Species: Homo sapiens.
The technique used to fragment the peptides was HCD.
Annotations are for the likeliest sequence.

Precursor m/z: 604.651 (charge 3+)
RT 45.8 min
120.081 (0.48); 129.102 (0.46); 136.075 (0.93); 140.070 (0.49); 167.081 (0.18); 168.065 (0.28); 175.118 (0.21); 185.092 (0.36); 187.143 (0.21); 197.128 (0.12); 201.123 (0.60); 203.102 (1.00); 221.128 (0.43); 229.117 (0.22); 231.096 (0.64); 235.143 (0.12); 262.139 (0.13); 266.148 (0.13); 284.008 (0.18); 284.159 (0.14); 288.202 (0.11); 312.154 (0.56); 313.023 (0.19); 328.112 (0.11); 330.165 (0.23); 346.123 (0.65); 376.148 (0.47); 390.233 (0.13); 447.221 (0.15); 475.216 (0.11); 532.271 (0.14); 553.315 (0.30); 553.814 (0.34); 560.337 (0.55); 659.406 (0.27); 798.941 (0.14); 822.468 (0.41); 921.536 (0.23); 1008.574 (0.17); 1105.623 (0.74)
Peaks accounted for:
262.139  y2 +DK
390.233  y3 +K
560.337  y5 +GL
659.406  y6 +V
822.468  y7 +Y
921.536  y8 +V
1008.574  y9 +S
1105.623  y10 +P
553.315  y10^2
231.096  b2 +TE
346.123  b3 +D
129.102  y1-H2O
328.112  b3-H2O
203.102  a2
167.081  int(PS-H2O)
185.092  int(PS)
201.123  int(DI-CO)
229.117  int(DI)
266.148  int(PSV-H2O)
284.159  int(PSV)
312.154  int(DIT-H2O)
330.165  int(DIT)
447.221  int(PSVY)
120.081  immonium F
136.075  immonium Y
553.814  y10^2 M+1
ID: TEDITFPSVYVGLKDK, 99%
Modifications: none
Formula: C83H130N18O27
Calculated mass: 1810.9353 Da
Share of listed intensity explained: 76%
Bonds covered: 10 of 15
Source protein: Tripartite motif-containing protein 16 (TRIM16, O95361)
Location: 291-306
Taxon: Homo sapiens
Order taken from the database: T1-E2, I4-F6, G12-L13, D15-K16